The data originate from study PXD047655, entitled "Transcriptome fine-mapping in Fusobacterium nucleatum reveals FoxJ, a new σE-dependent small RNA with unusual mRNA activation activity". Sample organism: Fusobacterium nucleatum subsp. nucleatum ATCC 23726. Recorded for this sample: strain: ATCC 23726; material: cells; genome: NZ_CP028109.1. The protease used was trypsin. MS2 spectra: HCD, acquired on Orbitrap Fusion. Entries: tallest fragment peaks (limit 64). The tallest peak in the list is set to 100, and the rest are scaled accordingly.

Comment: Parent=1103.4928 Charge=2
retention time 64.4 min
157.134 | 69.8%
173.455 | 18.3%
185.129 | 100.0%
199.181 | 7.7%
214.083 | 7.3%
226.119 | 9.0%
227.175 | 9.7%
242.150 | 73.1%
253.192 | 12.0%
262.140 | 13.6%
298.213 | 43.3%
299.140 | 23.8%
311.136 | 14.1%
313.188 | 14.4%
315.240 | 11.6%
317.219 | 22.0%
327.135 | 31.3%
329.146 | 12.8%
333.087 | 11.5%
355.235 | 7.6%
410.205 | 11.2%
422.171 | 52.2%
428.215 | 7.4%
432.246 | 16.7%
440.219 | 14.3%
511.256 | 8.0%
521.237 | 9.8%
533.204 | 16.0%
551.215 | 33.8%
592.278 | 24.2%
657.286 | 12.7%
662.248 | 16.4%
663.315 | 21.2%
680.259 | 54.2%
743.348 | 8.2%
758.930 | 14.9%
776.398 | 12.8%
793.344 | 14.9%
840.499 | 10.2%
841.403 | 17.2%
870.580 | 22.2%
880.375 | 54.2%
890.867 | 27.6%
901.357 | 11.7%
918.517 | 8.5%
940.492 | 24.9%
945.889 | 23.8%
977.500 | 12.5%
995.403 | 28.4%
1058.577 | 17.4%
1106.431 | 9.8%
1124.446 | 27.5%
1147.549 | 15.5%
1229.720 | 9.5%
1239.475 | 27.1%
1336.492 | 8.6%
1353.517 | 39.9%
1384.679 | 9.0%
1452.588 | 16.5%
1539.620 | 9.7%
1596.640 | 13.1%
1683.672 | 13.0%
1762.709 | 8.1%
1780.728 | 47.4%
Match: AIIQPSGSVNDEDSIEEC[Carbamidomethyl]DK
Confidence: very strong
Modifications: carbamidomethylation on C18 | Chemical formula: C89H144N24O39S | Calculated monoisotopic mass: 2204.9743 Da | Precursor error: -1.5 ppm | Share of listed intensity explained: 65% | Bonds covered: 17 of 19 | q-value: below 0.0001 | Species: Fusobacterium nucleatum | Observed mass: 2204.971 Da
Identified fragments:
262.140,y2
422.171,y3
551.215,y4
680.259,y5
793.344,y6
880.375,y7
995.403,y8
1124.446,y9
1239.475,y10
1353.517,y11
1452.588,y12
1539.620,y13
1596.640,y14
1683.672,y15
1780.728,y16
890.867,y16++
185.129,b2
298.213,b3
533.204,y4-H2O
662.248,y5-H2O
1106.431,y9-H2O
1336.492,y11-NH3
1762.709,y16-H2O
945.889,y17-H2O++
157.134,a2
199.181,internal II-CO
226.119,internal QP
227.175,internal II
242.150,internal IQ
329.146,internal VND
355.235,internal IIQ
428.215,internal PSGSV